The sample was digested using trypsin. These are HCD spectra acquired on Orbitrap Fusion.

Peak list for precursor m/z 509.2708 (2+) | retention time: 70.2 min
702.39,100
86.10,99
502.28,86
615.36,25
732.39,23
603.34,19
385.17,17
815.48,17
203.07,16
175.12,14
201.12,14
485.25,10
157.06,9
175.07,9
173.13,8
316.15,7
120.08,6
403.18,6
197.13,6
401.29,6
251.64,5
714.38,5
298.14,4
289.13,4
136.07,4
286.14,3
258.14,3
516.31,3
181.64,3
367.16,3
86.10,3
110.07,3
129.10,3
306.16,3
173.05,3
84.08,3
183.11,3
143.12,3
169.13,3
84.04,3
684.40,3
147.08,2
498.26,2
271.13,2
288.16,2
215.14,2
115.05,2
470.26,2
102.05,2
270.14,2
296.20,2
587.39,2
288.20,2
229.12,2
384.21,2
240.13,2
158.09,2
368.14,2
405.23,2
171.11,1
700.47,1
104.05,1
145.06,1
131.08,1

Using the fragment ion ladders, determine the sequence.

The precursor, m/z 509.2708 with charge state 2+, has neutral mass 1016.527 Da.

The y series is read from the C-terminus and starts from water plus a proton (19.018):
y1 175.12: +156.10 = R
y2 306.16: +131.04 = M
y3 405.23: +99.07 = V
y4 502.28: +97.05 = P
y5 615.36: +113.08 = L/I
y6 702.39: +87.03 = S
y7 815.48: +113.09 = L/I
Difference between MH+ and the last y ion: 202.05 = a gap consistent with D + S

b ions read from the N-terminal end; the starting point is a proton (1.007):
b2 203.07: +202.06 = a gap consistent with A + M, or C + V, or D + S
b3 316.15: +113.08 = L/I
b4 403.18: +87.03 = S

Reading, N- to C-terminus: [202.06]LSLPVMR (unresolved stretches are given as masses). L = Leu or Ile.

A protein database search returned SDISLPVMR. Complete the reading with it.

SD weighs 202.059, for the gap of 202.06.
Its calculated mass is 1016.532 Da, and the precursor gives 1016.527.

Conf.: 99%
Interpreted peaks: y_6 (702.39), L/I immonium (86.10), y_4 (502.28), y_5 (615.36), b_4-H2O (385.17), y_7 (815.48), b_2 (203.07), y_1 (175.12), int IS (201.12), y_4-NH3 (485.25), a_2 (175.07), int IS-CO (173.13), b_3 (316.15), b_4 (403.18), int PV (197.13), y_4++ (251.64), b_3-H2O (298.14), y_2-NH3 (289.13), y_2 (306.16), int IS-H2O (183.11), int PV-CO (169.13), b_5-H2O (498.26), a_3 (288.16), int DI (229.12), y_1-NH3 (158.09), y_3 (405.23), M immonium (104.05)